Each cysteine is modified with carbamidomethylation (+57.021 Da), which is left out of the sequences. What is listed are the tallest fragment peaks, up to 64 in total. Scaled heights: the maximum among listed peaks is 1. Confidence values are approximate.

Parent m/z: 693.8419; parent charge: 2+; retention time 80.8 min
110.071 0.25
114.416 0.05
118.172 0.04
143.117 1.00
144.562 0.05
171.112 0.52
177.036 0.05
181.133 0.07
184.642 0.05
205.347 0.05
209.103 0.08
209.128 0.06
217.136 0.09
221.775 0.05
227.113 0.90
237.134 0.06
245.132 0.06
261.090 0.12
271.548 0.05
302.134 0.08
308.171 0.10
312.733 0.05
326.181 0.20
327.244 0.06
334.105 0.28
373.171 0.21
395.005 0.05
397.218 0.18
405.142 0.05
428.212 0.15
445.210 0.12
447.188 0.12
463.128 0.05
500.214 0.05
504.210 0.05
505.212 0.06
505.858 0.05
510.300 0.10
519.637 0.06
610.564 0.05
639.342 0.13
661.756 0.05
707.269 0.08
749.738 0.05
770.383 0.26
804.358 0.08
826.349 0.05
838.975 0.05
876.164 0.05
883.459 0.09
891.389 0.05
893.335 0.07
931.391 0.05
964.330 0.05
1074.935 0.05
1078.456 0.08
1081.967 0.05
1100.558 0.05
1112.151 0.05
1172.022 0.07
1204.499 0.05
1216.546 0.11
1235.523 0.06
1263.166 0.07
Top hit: AVSDMIMELAVHA
P(correct): 99%
Formula: C59H99N15O19S2
Intensity explained: 68%
Species: Homo sapiens
Measured neutral mass: 1385.669 Da
Peak annotations:
m/z 143.117: a2+
m/z 227.113: y2+
m/z 171.112: b2+
m/z 334.105: int. SDM
m/z 770.383: y7+
m/z 110.071: H immonium
m/z 373.171: b4+
m/z 326.181: y3+
m/z 397.218: y4+
m/z 639.342: y6+
m/z 447.188: int. SDMI
m/z 261.090: int. ME
m/z 445.210: int. MELA
m/z 510.300: y5+
m/z 308.171: y3-H2O+
m/z 217.136: int. MI-CO
m/z 883.459: y8+
m/z 209.103: y2-H2O+
m/z 302.134: int. VSD
m/z 245.132: int. MI
m/z 237.134: int. VH
m/z 505.212: int. MIME
m/z 504.210: b5+

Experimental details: In terms of species, the sample is from Homo sapiens. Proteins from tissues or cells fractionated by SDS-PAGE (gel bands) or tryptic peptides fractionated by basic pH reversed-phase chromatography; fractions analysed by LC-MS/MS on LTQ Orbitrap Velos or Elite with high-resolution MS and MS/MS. The sample: clinical group: histologically normal; time: adult; material: B cells; extract: basic reversed-phase peptide fractionation; method: basic reversed-phase fractionation, LTQ Orbitrap Elite; fraction: 19. Fragmentation used: HCD.